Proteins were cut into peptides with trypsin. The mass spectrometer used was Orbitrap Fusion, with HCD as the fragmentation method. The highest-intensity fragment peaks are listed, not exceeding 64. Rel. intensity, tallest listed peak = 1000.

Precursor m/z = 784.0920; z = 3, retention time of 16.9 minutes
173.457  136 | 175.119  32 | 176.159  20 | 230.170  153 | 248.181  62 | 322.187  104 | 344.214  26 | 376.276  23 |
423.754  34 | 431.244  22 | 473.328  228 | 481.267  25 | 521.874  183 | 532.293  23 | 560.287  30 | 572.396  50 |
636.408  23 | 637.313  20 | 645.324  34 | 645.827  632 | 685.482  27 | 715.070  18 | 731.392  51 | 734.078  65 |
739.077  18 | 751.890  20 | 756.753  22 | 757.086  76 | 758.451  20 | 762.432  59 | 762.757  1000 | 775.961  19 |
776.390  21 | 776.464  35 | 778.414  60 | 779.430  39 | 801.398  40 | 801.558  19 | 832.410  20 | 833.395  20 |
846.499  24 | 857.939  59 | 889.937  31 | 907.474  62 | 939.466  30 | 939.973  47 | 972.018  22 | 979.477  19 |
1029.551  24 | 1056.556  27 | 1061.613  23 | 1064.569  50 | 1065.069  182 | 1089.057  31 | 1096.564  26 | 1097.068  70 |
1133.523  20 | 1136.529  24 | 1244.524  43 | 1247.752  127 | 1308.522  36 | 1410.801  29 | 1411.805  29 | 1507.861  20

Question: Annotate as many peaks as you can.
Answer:
230.170	whole tag
344.214	b1
376.276	y1
431.244	b2
473.328	y2
521.874	y5++
532.293	a3
560.287	b3
572.396	y3
636.408	y7++
685.482	y4
762.757	prec-CH4SO+++
778.414	prec-NH3+++
833.395	b10++
889.937	b11++
939.466	b12++
939.973	b12++ iso1
979.477	b13-NH3++
1244.524	b9-CH4SO
1308.522	b9

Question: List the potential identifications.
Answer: {"[+229.1629]-NSEM[+15.9949]ENENDK[+229.1629]IVPK[+229.1629]": 0.99}

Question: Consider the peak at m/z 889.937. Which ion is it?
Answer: For m/z 889.937, the assignment is b11++: the first 11 residues (NSEMENENDKI), charge 2+.

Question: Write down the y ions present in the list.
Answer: y1, y2, y3, y4, y5 and y7.